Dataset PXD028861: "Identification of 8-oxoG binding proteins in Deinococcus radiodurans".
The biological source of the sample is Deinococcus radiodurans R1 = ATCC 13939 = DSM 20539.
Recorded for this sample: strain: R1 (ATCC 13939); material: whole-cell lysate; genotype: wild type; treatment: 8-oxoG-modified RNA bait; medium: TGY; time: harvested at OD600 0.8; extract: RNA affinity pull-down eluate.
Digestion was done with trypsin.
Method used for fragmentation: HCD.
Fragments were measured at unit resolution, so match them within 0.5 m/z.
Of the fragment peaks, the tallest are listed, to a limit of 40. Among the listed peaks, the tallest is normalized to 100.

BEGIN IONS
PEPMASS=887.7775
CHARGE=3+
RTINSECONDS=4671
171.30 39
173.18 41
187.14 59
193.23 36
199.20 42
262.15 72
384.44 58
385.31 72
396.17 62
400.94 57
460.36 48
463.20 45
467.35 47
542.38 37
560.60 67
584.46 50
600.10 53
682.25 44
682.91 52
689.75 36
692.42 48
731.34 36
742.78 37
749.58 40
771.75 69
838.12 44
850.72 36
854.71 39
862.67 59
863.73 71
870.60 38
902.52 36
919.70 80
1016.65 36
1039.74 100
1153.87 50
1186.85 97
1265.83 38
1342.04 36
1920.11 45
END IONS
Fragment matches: {"584.46": "b7", "742.78": "b9", "1039.74": "y19++", "1186.85": "y10", "1920.11": "y17"}
Best match: GGTVVAVGTPEEVAAHPTSYTGEYLR [0.60]
Measured neutral mass: 2660.311 Da